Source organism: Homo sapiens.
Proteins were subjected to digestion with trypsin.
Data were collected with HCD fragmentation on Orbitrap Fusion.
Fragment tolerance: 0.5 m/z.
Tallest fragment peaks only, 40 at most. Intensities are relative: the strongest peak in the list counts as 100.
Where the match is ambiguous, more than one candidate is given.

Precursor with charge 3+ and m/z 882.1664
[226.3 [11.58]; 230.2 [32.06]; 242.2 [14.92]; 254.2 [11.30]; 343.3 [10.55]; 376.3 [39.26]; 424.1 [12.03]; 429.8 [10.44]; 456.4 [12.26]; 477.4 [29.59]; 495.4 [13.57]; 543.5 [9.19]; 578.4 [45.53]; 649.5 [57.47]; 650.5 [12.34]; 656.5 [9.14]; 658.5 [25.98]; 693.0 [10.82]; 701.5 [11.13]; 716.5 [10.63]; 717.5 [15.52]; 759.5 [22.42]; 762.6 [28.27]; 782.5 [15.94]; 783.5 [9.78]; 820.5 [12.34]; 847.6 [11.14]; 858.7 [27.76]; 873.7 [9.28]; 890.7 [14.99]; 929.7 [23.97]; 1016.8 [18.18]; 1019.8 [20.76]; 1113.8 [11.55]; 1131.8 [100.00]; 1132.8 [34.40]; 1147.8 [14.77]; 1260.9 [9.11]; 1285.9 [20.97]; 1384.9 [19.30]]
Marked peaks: b1 = 343.3, y1 = 376.3, b2 = 456.4, y2 = 477.4, b3 = 543.5, y3 = 578.4, y4 = 649.5, y4 13C = 650.5, b4 = 658.5, b12^2+ = 693.0, b5 = 759.5, y5 = 762.6, b6 = 858.7, y6 = 890.7, b7 = 929.7, b8 = 1016.8, y7 = 1019.8, b9-18 = 1113.8, b9 = 1131.8, b9 13C = 1132.8, y8 = 1147.8, y9 = 1260.9, b11 = 1285.9, b12 = 1384.9
Top hit: [+229.1629]-LLSDTVASDPGVLQEQLATTK[+229.1629]
Est. probability: 99%
Mods: a TMT 6/10/11-plex tag on the N-terminus and a TMT 6/10/11-plex tag on K21
Calculated mass: 2643.4737 Da
Precursor error: +1.4 ppm
Intensity explained: 75%
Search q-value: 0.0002
Protein match: Microtubule-actin cross-linking factor 1, isoforms 1/2/3/4/5 (MACF1, Q9UPN3)
Stretches of unproven order: P10-G11